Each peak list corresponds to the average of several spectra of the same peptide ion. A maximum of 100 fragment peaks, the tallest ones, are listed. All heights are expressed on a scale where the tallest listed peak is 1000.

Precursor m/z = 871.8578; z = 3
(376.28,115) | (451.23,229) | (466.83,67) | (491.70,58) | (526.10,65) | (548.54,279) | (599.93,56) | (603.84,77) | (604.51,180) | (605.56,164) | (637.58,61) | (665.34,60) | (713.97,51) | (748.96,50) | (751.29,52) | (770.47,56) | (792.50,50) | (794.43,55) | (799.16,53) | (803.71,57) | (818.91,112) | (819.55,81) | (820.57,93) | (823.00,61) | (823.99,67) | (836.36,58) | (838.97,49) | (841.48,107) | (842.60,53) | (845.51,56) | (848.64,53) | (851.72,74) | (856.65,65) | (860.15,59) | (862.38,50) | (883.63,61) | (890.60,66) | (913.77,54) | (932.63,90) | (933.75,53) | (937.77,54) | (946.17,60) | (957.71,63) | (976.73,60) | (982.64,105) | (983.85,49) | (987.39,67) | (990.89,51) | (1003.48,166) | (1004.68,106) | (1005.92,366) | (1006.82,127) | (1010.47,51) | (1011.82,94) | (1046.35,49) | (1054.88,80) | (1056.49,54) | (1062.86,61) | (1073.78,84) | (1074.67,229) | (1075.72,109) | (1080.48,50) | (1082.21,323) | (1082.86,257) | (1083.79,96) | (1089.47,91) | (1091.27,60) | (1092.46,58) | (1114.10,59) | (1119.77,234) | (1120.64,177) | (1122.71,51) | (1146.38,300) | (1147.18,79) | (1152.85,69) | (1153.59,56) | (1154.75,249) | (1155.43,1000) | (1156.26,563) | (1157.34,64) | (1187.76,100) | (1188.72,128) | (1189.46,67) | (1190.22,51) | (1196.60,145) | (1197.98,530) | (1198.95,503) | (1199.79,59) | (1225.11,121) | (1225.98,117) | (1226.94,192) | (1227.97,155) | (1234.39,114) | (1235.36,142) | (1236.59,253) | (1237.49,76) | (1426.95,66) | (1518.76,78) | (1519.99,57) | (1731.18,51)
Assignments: 451.23 [y1+ +K(+304.21)] | 883.63 [y2+ +K(+304.21)] | 982.64 [y3+ +V] | 548.54 [y4++ +I] | 1426.95 [y7+ +SED] | 713.97 [y7++] | 770.47 [y8++ +L] | 841.48 [y10++ +AA] | 1005.92 [y13++ +SQI] | 1119.77 [y15++ +LD] | 376.28 [b1+ +(+304.21)-A] | 604.51 [b3+ +LD] | 819.55 [b5+ +SQ] | 932.63 [b6+ +I] | 1003.48 [b7+ +A] | 1074.67 [b8+ +A] | 1187.76 [b9+ +L] | 1518.76 [b12+ +SED] | 1082.21 [b15++ +IVK(+304.21)] | 933.75 [b6+ M+1] | 1075.72 [b8+ M+1]
Match: (+304.21)-ALDSQIAALSEDIVK(+304.21)K(+304.21) - firm
Theoretical neutral mass: 2612.5517 Da | Backbone bonds with an ion: 11 of 15 | Residues the ladder does not order: L2-D3, S4-Q5, S10-D12

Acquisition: This sample is of Arabidopsis thaliana origin. How were the ions fragmented? By CID. Fragment masses are of low resolution, good to about 0.5 m/z.